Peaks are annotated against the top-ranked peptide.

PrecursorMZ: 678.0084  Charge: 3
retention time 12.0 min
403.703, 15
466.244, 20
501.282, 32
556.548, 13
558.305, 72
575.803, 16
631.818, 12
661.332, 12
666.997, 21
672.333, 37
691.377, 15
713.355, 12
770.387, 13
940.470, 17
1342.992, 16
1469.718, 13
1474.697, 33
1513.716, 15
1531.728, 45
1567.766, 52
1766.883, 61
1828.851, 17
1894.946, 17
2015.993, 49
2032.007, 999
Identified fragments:
501.282,y4
770.387,y6 +PD[Carbamidomethyl]
1469.718,y13
1766.883,y16 +TVP
1894.946,y17 +Q
466.244,b4
631.818,b12²⁺
1531.728,b14 +PD[Carbamidomethyl]
1513.716,b14-H2O
672.333,precursor-NH3³⁺
2032.007,precursor
Best candidate: HQTVPQNTGGKNPD[Carbamidomethyl]PWAK
P(correct): 30%
Could also be: HQTVPQNTGGKNPDPWAK[Carbamidomethyl] (5%); something unlisted (65%)
The peaks do not settle the modification site.

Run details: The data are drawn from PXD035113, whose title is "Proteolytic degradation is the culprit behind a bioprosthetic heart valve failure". The sample was prepared from Homo sapiens. Peptides were produced with trypsin as the protease. MS instrument: maXis.